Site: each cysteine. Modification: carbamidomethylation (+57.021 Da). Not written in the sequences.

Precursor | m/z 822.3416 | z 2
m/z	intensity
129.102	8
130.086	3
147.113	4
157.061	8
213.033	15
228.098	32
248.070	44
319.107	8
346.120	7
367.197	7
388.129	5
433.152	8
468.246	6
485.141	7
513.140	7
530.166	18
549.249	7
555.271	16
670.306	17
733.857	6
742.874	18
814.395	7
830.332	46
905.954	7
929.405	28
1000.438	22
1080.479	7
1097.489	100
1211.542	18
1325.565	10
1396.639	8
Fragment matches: y10 at 1097.489, y7 at 830.332, b2 at 248.070, y8 at 929.405, y9 at 1000.438, b5-NH3 at 530.166, y11 at 1211.542, y6 at 670.306, y5 at 555.271, y12 at 1325.565, b3 at 319.107, y1-H2O at 129.102, b4 at 433.152, y13 at 1396.639, y3 at 367.197, int. CAN at 346.120, y10^2 at 549.249, y10-NH3 at 1080.479, y4 at 468.246, y1 at 147.113, y1-NH3 at 130.086
Top hit: SCANNPAVCDSTGYK
Reliability: 0.99
Molecular formula: C65H102N20O26S2 | Matched intensity: 78%

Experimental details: The sample was prepared from Phaeocystis antarctica. The protease here was trypsin. Mass spectrometer used: Q Exactive.